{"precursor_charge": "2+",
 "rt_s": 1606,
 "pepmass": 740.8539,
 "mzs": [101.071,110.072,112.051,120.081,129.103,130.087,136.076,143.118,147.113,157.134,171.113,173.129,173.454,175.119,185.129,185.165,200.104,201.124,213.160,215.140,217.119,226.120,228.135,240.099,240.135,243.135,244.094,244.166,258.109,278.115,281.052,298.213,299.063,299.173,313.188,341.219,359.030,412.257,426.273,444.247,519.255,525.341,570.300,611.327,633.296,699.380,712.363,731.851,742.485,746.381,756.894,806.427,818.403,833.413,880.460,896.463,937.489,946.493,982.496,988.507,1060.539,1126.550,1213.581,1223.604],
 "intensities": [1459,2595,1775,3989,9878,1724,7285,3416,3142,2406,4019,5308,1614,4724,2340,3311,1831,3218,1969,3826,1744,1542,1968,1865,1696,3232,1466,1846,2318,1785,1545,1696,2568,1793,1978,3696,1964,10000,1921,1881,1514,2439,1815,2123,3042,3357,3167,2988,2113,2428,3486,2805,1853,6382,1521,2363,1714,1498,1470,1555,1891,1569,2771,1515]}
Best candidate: QEYNLSINGGTER (secure)
Formula: C61H97N19O24 | Theoretical neutral mass: 1479.6954 Da | Bonds covered: 8 of 12 | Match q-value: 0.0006 | Residues the ladder does not order: Q1-E2, G9-E12
Marked peaks: {"a1": 101.071, "imm. Y": 136.076, "y1": 175.119, "b2-18": 240.099, "b2": 258.109, "y5": 519.255, "y6": 633.296, "parent-18^2+": 731.851, "y7": 746.381, "y8": 833.413, "y9": 946.493, "y10": 1060.539, "y11": 1223.604}

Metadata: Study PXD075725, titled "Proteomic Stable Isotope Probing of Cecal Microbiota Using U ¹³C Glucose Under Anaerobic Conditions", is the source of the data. Proteomic stable isotope probing was used to identify active members of mouse cecal microbiota that assimilate carbon from glucose. Cecal microbiota were incubated anaerobically in deoxygenated M9 medium with 100% U-13C glucose, and proteins were analysed by metaproteomics to measure 13C incorporation. Experimental condition: organism: mouse cecal microbiota; treatment: 100% U-13C glucose labelling; medium: deoxygenated M9 medium with 0.3 g/L sodium thioglycolate; setting: anaerobic incubation. Enzyme used for proteolysis: trypsin. Run on Orbitrap Fusion Lumos, fragmented with HCD.